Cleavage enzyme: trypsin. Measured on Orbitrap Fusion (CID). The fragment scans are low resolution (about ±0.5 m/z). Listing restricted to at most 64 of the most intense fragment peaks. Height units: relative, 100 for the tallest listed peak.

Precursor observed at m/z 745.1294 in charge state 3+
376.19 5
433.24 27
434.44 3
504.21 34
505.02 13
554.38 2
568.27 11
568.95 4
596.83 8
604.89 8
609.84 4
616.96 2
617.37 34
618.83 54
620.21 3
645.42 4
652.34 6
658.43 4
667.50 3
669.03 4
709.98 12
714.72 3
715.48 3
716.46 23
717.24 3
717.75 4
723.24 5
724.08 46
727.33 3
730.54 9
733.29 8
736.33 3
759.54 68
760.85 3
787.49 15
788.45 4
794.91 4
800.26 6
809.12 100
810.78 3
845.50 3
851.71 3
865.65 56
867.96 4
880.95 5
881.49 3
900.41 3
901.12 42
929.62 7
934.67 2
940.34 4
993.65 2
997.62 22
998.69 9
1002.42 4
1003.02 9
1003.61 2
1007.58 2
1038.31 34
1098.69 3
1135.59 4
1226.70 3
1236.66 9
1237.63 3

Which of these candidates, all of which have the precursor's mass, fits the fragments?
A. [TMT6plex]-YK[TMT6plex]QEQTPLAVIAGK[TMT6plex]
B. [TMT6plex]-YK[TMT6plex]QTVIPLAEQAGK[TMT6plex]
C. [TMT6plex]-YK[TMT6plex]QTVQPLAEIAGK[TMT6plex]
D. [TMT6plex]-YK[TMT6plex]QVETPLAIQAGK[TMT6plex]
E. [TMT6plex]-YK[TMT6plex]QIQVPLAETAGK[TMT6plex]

A, [TMT6plex]-YK[TMT6plex]QEQTPLAVIAGK[TMT6plex]. The b and y ion matches total 22 for A, 7 for B, 9 for C, 6 for D and 10 for E.

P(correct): 99%
Identified fragments: 376.19: y1; 433.24: y2; 504.21: y3; 617.37: y4; 716.46: y5; 787.49: y6; 997.62: y8; 1098.69: y9; 1226.70: y10; 1007.58: b4; 1135.59: b5; 568.27: b5^2; 1236.66: b6; 618.83: b6^2; 667.50: b7^2; 724.08: b8^2; 759.54: b9^2; 809.12: b10^2; 865.65: b11^2; 901.12: b12^2; 929.62: b13^2; 505.02: y3 M+1; 788.45: y6 M+1; 998.69: y8 M+1; 1237.63: b6 M+1